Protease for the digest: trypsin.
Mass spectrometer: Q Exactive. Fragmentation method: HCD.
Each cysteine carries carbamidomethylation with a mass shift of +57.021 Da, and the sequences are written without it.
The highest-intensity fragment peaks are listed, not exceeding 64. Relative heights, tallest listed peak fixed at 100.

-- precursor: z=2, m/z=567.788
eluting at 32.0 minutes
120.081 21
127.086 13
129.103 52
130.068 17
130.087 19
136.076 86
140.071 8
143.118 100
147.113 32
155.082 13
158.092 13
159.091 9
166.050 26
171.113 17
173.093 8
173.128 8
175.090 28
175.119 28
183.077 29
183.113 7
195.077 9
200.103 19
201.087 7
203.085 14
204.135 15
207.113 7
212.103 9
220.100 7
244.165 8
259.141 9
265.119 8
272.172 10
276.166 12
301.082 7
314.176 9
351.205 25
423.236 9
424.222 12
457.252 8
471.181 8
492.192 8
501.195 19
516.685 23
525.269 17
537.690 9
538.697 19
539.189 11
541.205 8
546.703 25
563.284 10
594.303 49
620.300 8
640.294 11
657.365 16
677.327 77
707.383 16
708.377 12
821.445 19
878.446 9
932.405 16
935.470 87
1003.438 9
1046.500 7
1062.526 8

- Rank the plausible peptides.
  * AQGGNLGNFTR, probability 0.99

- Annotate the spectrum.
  {"175.119": "y1", "276.166": "y2", "423.236": "y3", "594.303": "y5", "707.383": "y6", "878.446": "y8", "935.470": "y9", "200.103": "b2", "158.092": "y1-NH3", "259.141": "y2-NH3", "1046.500": "y10-NH3", "183.077": "b2-NH3", "120.081": "F immonium"}

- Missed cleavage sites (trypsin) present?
  The peptide contains none.

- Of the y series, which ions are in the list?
  y1, y2, y3, y5, y6, y8 and y9.

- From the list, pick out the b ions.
  b2.